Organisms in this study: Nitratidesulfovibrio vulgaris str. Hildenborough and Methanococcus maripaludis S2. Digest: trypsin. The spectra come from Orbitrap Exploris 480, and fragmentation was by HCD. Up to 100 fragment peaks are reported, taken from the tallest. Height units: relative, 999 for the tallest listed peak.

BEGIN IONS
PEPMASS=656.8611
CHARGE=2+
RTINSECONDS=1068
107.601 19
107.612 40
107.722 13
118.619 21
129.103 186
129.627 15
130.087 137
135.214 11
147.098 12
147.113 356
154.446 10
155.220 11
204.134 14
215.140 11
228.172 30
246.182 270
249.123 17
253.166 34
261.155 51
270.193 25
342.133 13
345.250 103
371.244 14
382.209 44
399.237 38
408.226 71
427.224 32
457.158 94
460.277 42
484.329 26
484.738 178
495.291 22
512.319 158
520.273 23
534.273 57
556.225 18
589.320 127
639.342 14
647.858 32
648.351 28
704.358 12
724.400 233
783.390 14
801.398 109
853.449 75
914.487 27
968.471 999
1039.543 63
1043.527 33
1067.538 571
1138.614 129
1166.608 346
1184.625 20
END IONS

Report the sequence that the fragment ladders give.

The precursor has m/z 656.8611 and charge 2+, which gives a neutral mass of 1311.708 Da.

y-ion ladder, read starting at the C-terminus, from H2O plus a proton (19.018):
y1 147.113: +128.095 = K
y2 246.182: +99.069 = V
y3 345.250: +99.068 = V
y4 460.277: +115.027 = D
y5 589.320: +129.043 = E
y7 801.398: +212.078 = a gap, perhaps D + P
y8 914.487: +113.089 = L/I
y9 1043.527: +129.040 = E
Delta (MH+ - last y): 269.19 = a gap, perhaps L/I + R

b series, reading in from the N-terminus, initial value a proton (1.007):
b2 270.193: +269.186 = a gap, perhaps L/I + R
b3 399.237: +129.044 = E
b4 512.319: +113.082 = L/I
b6 724.400: +212.081 = a gap, perhaps D + P
b7 853.449: +129.049 = E
b8 968.471: +115.022 = D
b9 1067.538: +99.067 = V
b10 1166.608: +99.070 = V
From the last b ion to the whole peptide (MH+, less water): 128.10 = K

Putting the steps together: [269.186]EL[212.081]EDVVK. This is not a full sequence. Leu and Ile weigh the same, so both are written L.

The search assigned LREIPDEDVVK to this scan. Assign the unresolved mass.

LR accounts for the 269.186 gap (calc. 269.185).
PD accounts for the 212.081 gap (calc. 212.080).
Total: 1311.703 Da calculated, 1311.708 Da from the precursor.

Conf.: confident, 99%
Marked peaks:
| m/z | ion |
|---|---|
| 968.471 | b8 |
| 1067.538 | b9 |
| 147.113 | y1 |
| 1166.608 | b10 |
| 246.182 | y2 |
| 724.400 | b6 |
| 129.103 | y1-H2O |
| 484.738 | b8²⁺ |
| 512.319 | b4 |
| 130.087 | y1-NH3 |
| 1138.614 | a10 |
| 589.320 | y5 |
| 801.398 | y7 |
| 345.250 | y3 |
| 457.158 | PDED internal |
| 853.449 | b7 |
| 1039.543 | a9 |
| 534.273 | b9²⁺ |
| 382.209 | b3-NH3 |
| 460.277 | y4 |
| 399.237 | b3 |
| 253.166 | b2-NH3 |
| 1043.527 | y9 |
| 647.858 | precursor-H2O²⁺ |
| 427.224 | b7²⁺ |
| 228.172 | y2-H2O |
| 648.351 | precursor-NH3²⁺ |
| 914.487 | y8 |
| 484.329 | a4 |
| 270.193 | b2 |
| 495.291 | b4-NH3 |
| 556.225 | PDEDV internal |
| 371.244 | a3 |
| 783.390 | y7-H2O |
| 342.133 | PDE internal |